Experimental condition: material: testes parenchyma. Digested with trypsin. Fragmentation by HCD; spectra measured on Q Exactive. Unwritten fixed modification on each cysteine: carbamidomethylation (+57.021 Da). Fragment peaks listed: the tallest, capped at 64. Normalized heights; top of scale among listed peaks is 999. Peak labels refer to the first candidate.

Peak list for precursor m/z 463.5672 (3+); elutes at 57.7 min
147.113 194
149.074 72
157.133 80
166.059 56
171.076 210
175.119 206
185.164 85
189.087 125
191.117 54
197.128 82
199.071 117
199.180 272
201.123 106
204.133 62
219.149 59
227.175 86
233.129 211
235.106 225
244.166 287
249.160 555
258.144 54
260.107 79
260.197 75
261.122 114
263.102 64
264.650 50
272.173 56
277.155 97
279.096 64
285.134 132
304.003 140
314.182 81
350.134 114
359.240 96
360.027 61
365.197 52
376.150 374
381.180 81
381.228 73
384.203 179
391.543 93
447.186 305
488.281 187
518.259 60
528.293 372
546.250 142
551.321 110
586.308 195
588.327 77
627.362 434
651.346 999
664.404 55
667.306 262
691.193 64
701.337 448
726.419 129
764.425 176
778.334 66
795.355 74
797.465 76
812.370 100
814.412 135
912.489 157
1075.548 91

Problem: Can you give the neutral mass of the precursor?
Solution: 1387.680 Da, found by subtracting 1.00728 from the m/z and multiplying the difference by 3.

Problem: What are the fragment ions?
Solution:
- 627.36: y5
- 376.15: PYD internal
- 528.29: y4
- 447.19: PYDA internal
- 244.17: y2
- 147.11: y1
- 384.20: VFH internal
- 912.49: y8
- 726.42: y6
- 189.09: a2
- 199.07: b2-18
- 350.13: YDA internal
- 391.54: y10^3
- 1075.55: y9
- 314.18: y5^2
- 797.47: y7
- 381.23: y3
- 191.12: y3^2
- 264.65: y4^2

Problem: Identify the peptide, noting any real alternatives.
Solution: ESPYDAVVFHPK
Conf.: secure, 99%
Could also be: nothing close
Likely also present: YLYEIAR (2+, m/z 464.25): y1 175.12, b2 277.16, y3 359.24, y4 488.28, y5 651.35, y6 764.43